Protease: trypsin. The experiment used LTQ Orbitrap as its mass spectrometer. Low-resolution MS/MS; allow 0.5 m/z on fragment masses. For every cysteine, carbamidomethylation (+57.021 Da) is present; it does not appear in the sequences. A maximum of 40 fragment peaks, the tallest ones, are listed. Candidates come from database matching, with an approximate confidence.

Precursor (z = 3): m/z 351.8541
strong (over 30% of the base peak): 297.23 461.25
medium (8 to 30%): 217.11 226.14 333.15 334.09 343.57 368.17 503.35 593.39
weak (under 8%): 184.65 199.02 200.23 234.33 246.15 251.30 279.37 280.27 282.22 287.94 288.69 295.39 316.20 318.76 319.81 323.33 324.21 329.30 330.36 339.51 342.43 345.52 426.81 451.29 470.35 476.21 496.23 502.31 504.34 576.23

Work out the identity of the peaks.
- y(3) +PHD, 368.17
- y(4) +Q, 496.23
- y(5) +P, 593.39
- y(5)²⁺, 297.23
- b(2) +HL, 251.30
- b(6)²⁺, 343.57
- b(4) or b(8)²⁺, 461.25

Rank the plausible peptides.
HLPIPQPHD [95%]

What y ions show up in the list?
y3, y4 and y5.

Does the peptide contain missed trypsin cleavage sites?
Missed cleavages: none.

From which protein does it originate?
NAD dependent epimerase/dehydratase family protein, expressed (LOC_Os11g32030, Q2R3G3), residues 296 to 304 (not unique: other genes encoding it, 1).

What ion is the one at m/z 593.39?
The peak at m/z 593.39 comes from y(5), that is, the last 5 residues (PQPHD), charge 1+.